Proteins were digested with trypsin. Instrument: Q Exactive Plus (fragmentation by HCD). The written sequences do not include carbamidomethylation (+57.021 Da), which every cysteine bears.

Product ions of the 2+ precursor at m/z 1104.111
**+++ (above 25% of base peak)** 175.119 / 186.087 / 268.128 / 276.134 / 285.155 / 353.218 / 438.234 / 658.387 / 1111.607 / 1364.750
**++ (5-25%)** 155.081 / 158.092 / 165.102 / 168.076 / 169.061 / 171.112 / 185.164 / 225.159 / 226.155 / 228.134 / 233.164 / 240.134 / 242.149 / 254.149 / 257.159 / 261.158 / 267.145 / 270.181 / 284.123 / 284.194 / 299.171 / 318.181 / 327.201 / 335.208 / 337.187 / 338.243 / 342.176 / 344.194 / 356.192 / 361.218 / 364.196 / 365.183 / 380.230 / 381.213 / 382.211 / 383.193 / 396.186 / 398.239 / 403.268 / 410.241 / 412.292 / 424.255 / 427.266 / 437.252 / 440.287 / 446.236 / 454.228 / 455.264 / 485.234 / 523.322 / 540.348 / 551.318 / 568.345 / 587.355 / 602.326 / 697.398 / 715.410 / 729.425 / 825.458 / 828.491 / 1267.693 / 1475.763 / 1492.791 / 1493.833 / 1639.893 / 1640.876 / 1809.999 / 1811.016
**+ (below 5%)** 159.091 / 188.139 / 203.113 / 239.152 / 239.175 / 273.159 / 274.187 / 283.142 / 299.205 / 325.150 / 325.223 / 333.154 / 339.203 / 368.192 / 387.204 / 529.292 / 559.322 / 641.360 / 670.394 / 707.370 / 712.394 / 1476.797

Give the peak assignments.
y1 +R	175.12
y2 +V	274.19
y3 +S	361.22
y6 +PSL	658.39
y7 +A	729.43
y8 +V	828.49
y11 +PGE	1111.61
y13 +GV	1267.69
y14 +P	1364.75
b2 +QG	186.09
b3 +V	285.16
b4 +I	398.24
b5 +G	455.26
b6 +L	568.35
b7 +F	715.41
y3-17	344.19
y6-17	641.36
y7-17	712.39
b2-18	168.08
b2-17	169.06
b3-18	267.15
b3-17	268.13
b4-18	380.23
b4-17	381.21
b5-18	437.25
b5-17	438.23
b6-17	551.32
b7-18	697.40
b8-18	825.46
a2	158.09
a3	257.16
a5	427.27
a6	540.35
int PG	155.08
int IG	171.11
int LF-28	233.16
int PGV	254.15
int LF	261.16
int GVI	270.18
int FQ	276.13
int QPG	283.14
int PGE	284.12
int IGL	284.19
int GLF	318.18
int GVIG	327.20
int VPGE	383.19
int GLFQ	446.24
int PGEVA	454.23

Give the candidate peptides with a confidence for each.
QGVIGLFQPGVPGEVAPSLSVR
Posterior probability: 0.99
Next best: none

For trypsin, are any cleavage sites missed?
None present.